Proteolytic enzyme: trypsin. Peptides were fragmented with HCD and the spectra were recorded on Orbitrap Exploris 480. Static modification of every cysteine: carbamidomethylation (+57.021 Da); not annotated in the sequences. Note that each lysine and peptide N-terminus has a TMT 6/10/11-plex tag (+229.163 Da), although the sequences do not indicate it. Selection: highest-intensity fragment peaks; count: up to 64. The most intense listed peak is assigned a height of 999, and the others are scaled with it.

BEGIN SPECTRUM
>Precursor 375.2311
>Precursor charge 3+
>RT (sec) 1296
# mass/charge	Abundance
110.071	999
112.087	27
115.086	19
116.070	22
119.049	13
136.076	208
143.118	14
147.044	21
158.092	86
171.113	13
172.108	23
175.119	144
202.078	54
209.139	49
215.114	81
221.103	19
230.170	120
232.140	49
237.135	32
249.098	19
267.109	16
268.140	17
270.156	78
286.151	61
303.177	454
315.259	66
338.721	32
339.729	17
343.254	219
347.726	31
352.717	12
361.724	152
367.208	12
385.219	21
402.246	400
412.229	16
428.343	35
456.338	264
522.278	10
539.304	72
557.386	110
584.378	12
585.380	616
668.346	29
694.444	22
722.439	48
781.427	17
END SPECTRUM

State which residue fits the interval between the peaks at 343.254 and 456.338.
Gap of 113.084 observed, consistent with residue mass 113.084 for leucine or isoleucine (L/I).

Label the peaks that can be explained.
H immonium 110.071; R-17 immonium 112.087; int VA-28 143.118; y1-17 158.092; int VA 171.113; y1 175.119; int HV-28 209.139; y2-17 215.114; whole tag 230.170; y2 232.140; int HV 237.135; int EH-18 249.098; int EH 267.109; y5^2+ 270.156; y3-17 286.151; y3 303.177; a1 315.259; b1 343.254; b4-18^2+ 352.717; b4^2+ 361.724; y4-17 385.219; y4 402.246; a2 428.343; b2 456.338; y5-17 522.278; y5 539.304; a3 557.386; b3 585.380; y6 668.346; a4 694.444; b4 722.439; y7 781.427

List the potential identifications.
LLEHVAGR
Confidence: almost certain, 99%

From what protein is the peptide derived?
7,8-dihydroneopterin aldolase (AOB46_07200, A0A0N0ZWT1, Chryseobacterium indologenes), residues 70 to 77 (shared; other genes: 3).

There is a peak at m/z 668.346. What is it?
What appears at m/z 668.346 is y6, namely the last 6 residues (EHVAGR), charge 1+.